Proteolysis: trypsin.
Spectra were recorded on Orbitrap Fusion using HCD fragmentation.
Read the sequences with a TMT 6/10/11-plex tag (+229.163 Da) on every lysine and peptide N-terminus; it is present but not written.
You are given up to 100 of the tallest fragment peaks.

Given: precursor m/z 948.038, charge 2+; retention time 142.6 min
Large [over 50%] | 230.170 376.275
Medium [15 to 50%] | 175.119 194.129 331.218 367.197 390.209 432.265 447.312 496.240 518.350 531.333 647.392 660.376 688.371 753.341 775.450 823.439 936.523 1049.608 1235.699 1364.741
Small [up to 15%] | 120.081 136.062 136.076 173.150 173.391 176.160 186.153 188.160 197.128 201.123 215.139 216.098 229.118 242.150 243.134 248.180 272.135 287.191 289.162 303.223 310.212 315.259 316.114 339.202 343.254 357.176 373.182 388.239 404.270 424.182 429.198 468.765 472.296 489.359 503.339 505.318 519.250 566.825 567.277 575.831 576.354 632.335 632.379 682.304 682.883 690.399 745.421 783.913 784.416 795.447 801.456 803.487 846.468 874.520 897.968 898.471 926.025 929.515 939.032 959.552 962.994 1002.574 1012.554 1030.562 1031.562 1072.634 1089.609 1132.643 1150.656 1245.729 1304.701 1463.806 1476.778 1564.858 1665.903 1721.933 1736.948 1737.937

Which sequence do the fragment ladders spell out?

Precursor record: m/z 948.038 | charge 2+ | neutral mass 1894.061 Da.

Take water plus a proton (19.018) as the start and read the y series from the C-terminus:
y1 175.119: +156.101 = R
y2 289.162: +114.043 = N
y3 390.209: +101.047 = T
y4 519.250: +129.041 = E
y5 632.335: +113.085 = L/I
y6 745.421: +113.086 = L/I
y7 846.468: +101.047 = T
y8 959.552: +113.084 = L/I
y9 1072.634: +113.082 = L/I
y10 1235.699: +163.065 = Y
y11 1364.741: +129.042 = E
y12 1463.806: +99.065 = V
y13 1564.858: +101.052 = T
How far from the last y ion to MH+? 330.21 = T with the terminal +229.16

b series, read from the N-terminus, starting from a proton (1.007):
b1 331.218: +330.211 = T with the terminal +229.16
b2 432.265: +101.047 = T
b3 531.333: +99.068 = V
b4 660.376: +129.043 = E
b5 823.439: +163.063 = Y
b6 936.523: +113.084 = L/I
b7 1049.608: +113.085 = L/I
b8 1150.656: +101.048 = T

For the matched peptide, TTVEYLITLLETNR, the calculated mass is 1894.061 Da. The mass differences alone cannot distinguish L from I.

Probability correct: 99%
Fragment ions:
- 175.119: y1
- 289.162: y2
- 390.209: y3
- 519.250: y4
- 632.335: y5
- 745.421: y6
- 846.468: y7
- 959.552: y8
- 1072.634: y9
- 1235.699: y10
- 1364.741: y11
- 1463.806: y12
- 1564.858: y13
- 331.218: b1
- 432.265: b2
- 531.333: b3
- 660.376: b4
- 823.439: b5
- 936.523: b6
- 1049.608: b7
- 1150.656: b8
- 272.135: y2-NH3
- 373.182: y3-NH3
- 1132.643: b8-H2O
- 1245.729: b9-H2O
- 303.223: a1
- 404.270: a2
- 503.339: a3
- 632.379: a4
- 795.447: a5
- 939.032: parent-H2O²⁺
- 136.076: Imm-Y
- 230.170: intact tag